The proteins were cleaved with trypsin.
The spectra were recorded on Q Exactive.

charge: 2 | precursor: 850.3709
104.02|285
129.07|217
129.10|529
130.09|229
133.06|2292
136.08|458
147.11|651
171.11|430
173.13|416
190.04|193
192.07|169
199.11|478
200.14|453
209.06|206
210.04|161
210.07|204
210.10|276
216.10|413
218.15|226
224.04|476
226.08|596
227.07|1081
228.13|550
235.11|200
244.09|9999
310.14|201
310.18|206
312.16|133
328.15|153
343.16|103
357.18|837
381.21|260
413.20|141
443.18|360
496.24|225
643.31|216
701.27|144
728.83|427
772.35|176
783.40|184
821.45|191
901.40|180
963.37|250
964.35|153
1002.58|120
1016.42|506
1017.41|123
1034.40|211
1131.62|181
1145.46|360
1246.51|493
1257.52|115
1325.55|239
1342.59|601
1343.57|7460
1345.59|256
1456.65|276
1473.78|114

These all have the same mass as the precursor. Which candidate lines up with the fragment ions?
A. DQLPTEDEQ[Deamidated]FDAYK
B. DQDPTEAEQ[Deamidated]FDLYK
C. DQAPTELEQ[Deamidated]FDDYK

Option A, DQLPTEDEQ[Deamidated]FDAYK.

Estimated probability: 99%
Annotation:
  147.11 y1
  310.18 y2
  381.21 y3
  496.24 y4
  643.31 y5
  772.35 y6
  901.40 y7
  1016.42 y8
  1145.46 y9
  1246.51 y10
  1343.57 y11
  1456.65 y12
  728.83 y12^2
  244.09 b2
  357.18 b3
  129.10 y1-H2O
  130.09 y1-NH3
  1325.55 y11-H2O
  226.08 b2-H2O
  227.07 b2-NH3
  216.10 a2
  171.11 internal PT-CO
  199.11 internal PT
  235.11 internal AY
  443.18 internal PTED
  701.27 internal PTEDEQ[Deamidated]
  136.08 Y immonium